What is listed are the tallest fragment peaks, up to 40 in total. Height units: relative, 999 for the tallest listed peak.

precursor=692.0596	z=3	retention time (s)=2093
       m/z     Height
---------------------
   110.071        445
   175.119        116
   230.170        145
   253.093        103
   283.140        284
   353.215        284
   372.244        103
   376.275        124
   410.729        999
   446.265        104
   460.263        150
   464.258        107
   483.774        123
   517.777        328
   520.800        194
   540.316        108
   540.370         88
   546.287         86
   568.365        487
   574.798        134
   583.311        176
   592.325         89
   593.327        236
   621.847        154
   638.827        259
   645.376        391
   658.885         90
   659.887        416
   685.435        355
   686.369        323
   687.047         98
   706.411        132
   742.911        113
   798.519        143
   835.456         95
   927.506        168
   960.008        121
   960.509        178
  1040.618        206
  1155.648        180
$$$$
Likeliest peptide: [TMT6plex]-AAPVHDVDGGQIGAVAVLR [very strong, 99%]
Modified residues: a TMT 6/10/11-plex tag on the N-terminus; Molecular formula: C88[13C]4H153N26[15N]O27; Precursor mass error: +1.7 ppm; Share of listed intensity explained: 55%; Cleavages seen: 11 of 18; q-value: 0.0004; Neutral mass: 2073.157 Da
Interpreted peaks:
m/z 110.071: imm H
m/z 175.119: y1+
m/z 230.170: whole tag
m/z 253.093: int HD
m/z 353.215: b5++
m/z 372.244: b2+
m/z 410.729: b6++
m/z 460.263: b7++
m/z 517.777: b8++
m/z 540.370: a4+
m/z 546.287: b9++
m/z 568.365: b4+
m/z 574.798: b10++
m/z 638.827: b11++
m/z 685.435: y7+
m/z 798.519: y8+
m/z 1040.618: y11+
m/z 1155.648: y12+

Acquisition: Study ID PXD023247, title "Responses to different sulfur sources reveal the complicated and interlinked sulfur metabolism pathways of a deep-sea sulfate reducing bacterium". The sample was prepared from Oceanidesulfovibrio marinus. Sample conditions: run type: fraction series; strain: CS1; material: cells. Proteins were subjected to digestion with trypsin. Fragment spectra were generated by HCD and measured on Q Exactive Plus.